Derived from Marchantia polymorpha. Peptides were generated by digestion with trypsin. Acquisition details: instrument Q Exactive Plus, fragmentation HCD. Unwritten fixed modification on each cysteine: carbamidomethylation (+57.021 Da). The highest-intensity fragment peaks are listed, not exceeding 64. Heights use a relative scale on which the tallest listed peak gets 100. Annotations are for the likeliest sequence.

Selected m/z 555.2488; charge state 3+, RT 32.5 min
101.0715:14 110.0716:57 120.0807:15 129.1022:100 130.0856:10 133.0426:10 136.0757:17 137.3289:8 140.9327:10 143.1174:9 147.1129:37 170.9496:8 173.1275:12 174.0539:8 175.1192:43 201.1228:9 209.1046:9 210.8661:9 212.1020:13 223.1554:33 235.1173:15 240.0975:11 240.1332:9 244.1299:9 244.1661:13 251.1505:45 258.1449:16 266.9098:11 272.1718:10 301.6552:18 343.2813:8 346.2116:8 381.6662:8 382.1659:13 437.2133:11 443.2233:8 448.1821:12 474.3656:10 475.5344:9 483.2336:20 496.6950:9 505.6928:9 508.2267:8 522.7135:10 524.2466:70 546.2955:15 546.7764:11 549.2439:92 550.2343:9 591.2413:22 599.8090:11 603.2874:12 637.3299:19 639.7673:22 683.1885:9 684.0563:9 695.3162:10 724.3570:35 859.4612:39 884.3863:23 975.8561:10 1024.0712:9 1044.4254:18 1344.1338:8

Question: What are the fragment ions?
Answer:
y1	175.1192
y3	437.2133
y4	524.2466
y5	637.3299
y6	724.3570
y7	884.3863
y8	1044.4254
y8 2+	522.7135
y9 2+	591.2413
y10 2+	639.7673
y11-NH3 2+	695.3162
b2-H2O	240.0975
b5-NH3	603.2874
b5-H2O 2+	301.6552
b6-H2O 2+	381.6662
b6-NH3 2+	382.1659
b8-NH3 2+	505.6928
a1	101.0715
p-H2O 3+	549.2439
internal-SL-CO	173.1275
internal-SL	201.1228
internal-PH	235.1173
internal-EK-H2O	240.1332
internal-EK	258.1449
internal-CSLS	448.1821
Imm-H	110.0716
Imm-F	120.0807
Imm-C(cam)	133.0426

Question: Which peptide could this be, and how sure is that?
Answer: QEKPHCCSLSFDR (prob. 0.99)

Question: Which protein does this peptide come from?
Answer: MPN domain-containing protein (AXG93_1817s1060, A0A176VLR1), residues 121 to 133.